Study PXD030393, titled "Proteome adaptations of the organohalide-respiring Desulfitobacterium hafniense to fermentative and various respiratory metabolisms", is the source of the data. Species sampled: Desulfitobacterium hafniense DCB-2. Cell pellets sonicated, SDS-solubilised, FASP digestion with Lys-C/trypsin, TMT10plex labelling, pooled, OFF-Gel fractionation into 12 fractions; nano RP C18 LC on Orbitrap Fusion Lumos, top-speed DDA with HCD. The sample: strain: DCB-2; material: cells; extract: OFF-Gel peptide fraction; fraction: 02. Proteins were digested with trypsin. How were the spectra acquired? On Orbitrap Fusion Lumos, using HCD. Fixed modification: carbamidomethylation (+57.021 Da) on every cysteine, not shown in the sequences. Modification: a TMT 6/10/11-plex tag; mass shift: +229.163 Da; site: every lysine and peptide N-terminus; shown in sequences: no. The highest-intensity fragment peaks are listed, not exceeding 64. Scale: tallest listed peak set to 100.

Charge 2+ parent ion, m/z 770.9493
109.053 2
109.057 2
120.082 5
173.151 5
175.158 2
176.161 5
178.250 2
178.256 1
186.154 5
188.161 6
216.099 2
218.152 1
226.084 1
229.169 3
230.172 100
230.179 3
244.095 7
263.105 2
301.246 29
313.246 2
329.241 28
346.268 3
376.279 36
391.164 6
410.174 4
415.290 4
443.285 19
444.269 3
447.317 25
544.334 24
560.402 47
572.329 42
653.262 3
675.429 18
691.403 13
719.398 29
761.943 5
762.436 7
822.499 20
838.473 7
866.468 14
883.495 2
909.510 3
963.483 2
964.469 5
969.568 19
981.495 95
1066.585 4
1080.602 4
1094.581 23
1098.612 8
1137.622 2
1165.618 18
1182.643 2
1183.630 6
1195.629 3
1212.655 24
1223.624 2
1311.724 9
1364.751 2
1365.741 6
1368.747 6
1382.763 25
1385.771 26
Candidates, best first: {"VNEFFDLAK": "secure"}
Modifications: only the fixed ones; Calculated mass: 1539.8703 Da; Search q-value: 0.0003; Organism: Desulfitobacterium hafniense; Precursor neutral mass: 1539.884 Da
Matched peaks: [(376.279, "y1"), (447.317, "y2"), (560.402, "y3"), (675.429, "y4"), (822.499, "y5"), (969.568, "y6"), (1098.612, "y7"), (1212.655, "y8"), (329.241, "b1"), (443.285, "b2"), (572.329, "b3"), (719.398, "b4"), (866.468, "b5"), (981.495, "b6"), (1094.581, "b7"), (1165.618, "b8"), (1080.602, "y7-18"), (1195.629, "y8-17"), (963.483, "b6-18"), (964.469, "b6-17"), (301.246, "a1"), (415.290, "a2"), (544.334, "a3"), (691.403, "a4"), (838.473, "a5"), (1066.585, "a7"), (1137.622, "a8"), (761.943, "parent-18^2+"), (762.436, "parent-17^2+"), (216.099, "int NE-28"), (226.084, "int NE-18"), (244.095, "int NE"), (263.105, "int FD"), (391.164, "int NEF"), (410.174, "int FFD"), (120.082, "imm(F)"), (230.172, "whole tag")]